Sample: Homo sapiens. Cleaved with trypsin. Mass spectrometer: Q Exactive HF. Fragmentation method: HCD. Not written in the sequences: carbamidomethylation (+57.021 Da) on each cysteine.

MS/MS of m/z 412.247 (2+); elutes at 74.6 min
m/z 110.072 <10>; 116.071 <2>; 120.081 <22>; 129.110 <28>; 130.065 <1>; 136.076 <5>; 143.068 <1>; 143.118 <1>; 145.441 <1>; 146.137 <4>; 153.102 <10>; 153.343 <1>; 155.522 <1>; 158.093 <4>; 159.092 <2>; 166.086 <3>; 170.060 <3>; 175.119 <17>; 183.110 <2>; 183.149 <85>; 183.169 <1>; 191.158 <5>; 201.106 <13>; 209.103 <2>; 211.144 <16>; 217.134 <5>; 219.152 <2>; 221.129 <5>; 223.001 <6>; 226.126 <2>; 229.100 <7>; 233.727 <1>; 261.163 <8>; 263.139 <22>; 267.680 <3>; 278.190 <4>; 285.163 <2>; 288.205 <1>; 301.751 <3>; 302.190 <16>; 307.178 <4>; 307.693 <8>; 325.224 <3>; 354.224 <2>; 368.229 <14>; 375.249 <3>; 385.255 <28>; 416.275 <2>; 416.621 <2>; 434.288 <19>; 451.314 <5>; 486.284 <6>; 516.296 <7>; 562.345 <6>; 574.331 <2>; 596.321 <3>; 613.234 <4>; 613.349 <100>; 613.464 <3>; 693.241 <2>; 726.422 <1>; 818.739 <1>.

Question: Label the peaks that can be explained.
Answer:
175.119,y1+ +R
288.205,y2+ +I
385.255,y3+ +P
516.296,y4+ +M
613.349,y5+ +P
307.178,y5++
211.144,b2+ +PI
158.093,y1-NH3+
368.229,y3-NH3+
596.321,y5-NH3+
183.149,a2+
201.106,internal PM-CO
229.100,internal PM

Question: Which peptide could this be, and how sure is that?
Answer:
1. PIPMPIR (prob. 0.99)

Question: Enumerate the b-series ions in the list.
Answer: b2.